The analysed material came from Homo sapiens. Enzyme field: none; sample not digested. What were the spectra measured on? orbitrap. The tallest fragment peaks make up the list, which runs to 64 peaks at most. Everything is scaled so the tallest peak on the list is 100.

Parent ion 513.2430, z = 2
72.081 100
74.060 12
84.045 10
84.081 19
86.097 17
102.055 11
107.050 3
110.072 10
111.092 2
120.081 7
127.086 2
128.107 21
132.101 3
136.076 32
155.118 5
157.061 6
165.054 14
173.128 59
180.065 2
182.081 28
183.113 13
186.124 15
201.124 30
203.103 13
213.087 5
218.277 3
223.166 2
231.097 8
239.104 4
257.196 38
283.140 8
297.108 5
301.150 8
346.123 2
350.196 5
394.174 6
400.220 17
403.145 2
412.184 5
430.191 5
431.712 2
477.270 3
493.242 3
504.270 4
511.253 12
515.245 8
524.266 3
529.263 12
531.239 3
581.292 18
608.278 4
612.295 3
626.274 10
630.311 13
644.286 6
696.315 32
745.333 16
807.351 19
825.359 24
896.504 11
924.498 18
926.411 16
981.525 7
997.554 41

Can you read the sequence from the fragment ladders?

The precursor m/z of 513.2430 at charge 2+ translates to a neutral mass of 1024.471 Da.

Here is the y series, read from the C-terminus and starting from water plus a proton (19.018):
y1 182.081: +163.063 = Y
y2 297.108: +115.027 = D
y4 524.266: +227.158 = a gap consistent with A + R, or K + V
y5 581.292: +57.026 = G
y6 696.315: +115.023 = D
y7 825.359: +129.044 = E
y8 926.411: +101.052 = T
From the last y ion to the whole peptide (MH+): 99.07 = V

The b series is read from the N-terminus and starts from a proton (1.007):
b2 201.124: +200.117 = a gap consistent with L/I + S, or T + V
b? 630.311: +429.187 = a gap, left open
Difference between MH+ less water and the last b ion: 377.16 = a gap, left open

b 630.311 plus y 524.266 differs from the neutral mass plus two protons by 128.09 = K
b 630.311 plus y 297.108 differs from the neutral mass plus two protons by 99.07 = V

Assigned peptide VTEDGKVDY, theoretical mass 1024.471 Da.

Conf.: high
Explained peaks: Imm-V (72.081), Imm-T (74.060), Imm-E-H2O (84.045), Imm-K-NH3 (84.081), Imm-E (102.055), Imm-Y (136.076), a(2) (173.128), y(1) (182.081), b(2)-H2O (183.113), GK internal (186.124), b(2) (201.124), TE-CO internal (203.103), TE-H2O internal (213.087), TE internal (231.097), y(2) (297.108), DGK internal (301.150), TED internal (346.123), DGKV internal (400.220), TEDG internal (403.145), EDGK internal (430.191), y(4) (524.266), y(5) (581.292), b(6)-H2O (612.295), b(6) (630.311), y(6) (696.315), y(7)-H2O (807.351), y(7) (825.359), y(8) (926.411)